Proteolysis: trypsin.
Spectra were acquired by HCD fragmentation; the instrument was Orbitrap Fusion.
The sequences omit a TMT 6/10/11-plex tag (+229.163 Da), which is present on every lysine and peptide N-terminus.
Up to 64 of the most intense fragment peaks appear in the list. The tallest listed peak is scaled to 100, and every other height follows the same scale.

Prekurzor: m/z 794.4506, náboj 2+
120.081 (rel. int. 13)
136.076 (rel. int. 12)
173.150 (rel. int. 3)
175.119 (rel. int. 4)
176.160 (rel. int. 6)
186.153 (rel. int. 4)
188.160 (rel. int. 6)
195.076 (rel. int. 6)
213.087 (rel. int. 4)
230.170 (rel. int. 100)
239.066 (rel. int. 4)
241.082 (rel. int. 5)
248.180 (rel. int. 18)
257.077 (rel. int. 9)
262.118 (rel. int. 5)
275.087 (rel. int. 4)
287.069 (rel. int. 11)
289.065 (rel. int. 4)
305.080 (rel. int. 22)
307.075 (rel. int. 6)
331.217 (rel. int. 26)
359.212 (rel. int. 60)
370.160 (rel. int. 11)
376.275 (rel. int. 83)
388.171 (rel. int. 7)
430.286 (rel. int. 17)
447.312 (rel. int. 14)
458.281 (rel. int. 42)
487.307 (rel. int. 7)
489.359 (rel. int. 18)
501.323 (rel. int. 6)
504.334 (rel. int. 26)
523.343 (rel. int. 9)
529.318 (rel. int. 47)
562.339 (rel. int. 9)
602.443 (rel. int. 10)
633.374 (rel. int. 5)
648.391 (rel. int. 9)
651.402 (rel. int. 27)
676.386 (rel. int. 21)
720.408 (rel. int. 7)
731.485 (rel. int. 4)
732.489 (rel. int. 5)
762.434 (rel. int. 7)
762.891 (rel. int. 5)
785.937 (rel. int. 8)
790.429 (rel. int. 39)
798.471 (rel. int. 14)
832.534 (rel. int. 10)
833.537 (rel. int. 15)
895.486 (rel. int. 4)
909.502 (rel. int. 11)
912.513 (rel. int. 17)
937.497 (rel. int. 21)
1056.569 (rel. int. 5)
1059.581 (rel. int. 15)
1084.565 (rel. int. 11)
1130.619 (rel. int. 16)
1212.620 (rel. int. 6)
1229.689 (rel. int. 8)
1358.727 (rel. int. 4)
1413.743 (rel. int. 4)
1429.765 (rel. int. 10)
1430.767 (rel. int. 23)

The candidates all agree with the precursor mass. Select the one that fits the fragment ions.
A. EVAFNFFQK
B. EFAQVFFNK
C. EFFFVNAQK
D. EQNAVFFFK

Candidate A.

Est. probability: 99%
Peaks accounted for: 376.275 -> y1; 504.334 -> y2; 651.402 -> y3; 798.471 -> y4; 912.513 -> y5; 1059.581 -> y6; 1130.619 -> y7; 1229.689 -> y8; 359.212 -> b1; 458.281 -> b2; 529.318 -> b3; 676.386 -> b4; 790.429 -> b5; 937.497 -> b6; 1084.565 -> b7; 1212.620 -> b8; 487.307 -> y2-NH3; 895.486 -> y5-NH3; 331.217 -> a1; 430.286 -> a2; 501.323 -> a3; 648.391 -> a4; 762.434 -> a5; 909.502 -> a6; 1056.569 -> a7; 785.937 -> parent-NH3(2+); 262.118 -> internal-FN; 120.081 -> F immonium; 230.170 -> whole tag